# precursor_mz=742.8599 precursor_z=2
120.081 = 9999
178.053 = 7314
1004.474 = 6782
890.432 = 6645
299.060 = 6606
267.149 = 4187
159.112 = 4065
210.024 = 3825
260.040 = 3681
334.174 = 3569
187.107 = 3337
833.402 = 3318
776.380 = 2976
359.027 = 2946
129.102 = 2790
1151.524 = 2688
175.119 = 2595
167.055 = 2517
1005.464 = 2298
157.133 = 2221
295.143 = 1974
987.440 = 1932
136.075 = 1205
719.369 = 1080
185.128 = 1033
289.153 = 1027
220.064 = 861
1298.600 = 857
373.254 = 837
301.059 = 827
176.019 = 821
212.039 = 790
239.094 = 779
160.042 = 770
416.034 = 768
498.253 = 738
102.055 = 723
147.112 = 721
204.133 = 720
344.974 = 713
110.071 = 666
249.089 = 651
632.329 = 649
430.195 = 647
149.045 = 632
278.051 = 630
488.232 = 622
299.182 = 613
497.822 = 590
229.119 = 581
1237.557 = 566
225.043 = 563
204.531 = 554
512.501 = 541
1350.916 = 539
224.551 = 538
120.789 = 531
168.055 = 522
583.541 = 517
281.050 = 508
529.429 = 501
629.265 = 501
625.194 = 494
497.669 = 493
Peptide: SVFFNGGGSSGDVVR (confidence 99%)
Molecular formula: C64H97N19O22; Calculated mass: 1483.7056 Da; Error: -0.2 ppm; Matched intensity: 49%; Cleavages seen: 10 of 14; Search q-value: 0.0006
Fragment assignments: 120.081 is Imm-F; 159.112 is a2; 175.119 is y1; 187.107 is b2; 267.149 is FF-CO internal; 295.143 is FF internal; 334.174 is b3; 373.254 is y3; 632.329 is y6; 719.369 is y7; 776.380 is y8; 833.402 is y9; 890.432 is y10; 987.440 is y11-NH3; 1004.474 is y11; 1151.524 is y12; 1298.600 is y13

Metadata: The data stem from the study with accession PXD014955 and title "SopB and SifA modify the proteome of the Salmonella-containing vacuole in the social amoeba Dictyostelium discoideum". The study's record names Dictyostelium discoideum and Salmonella enterica subsp. enterica serovar Typhimurium str. 14028S. Proteolysis was carried out with trypsin. Fragmentation was carried out by HCD, with Q Exactive as the instrument.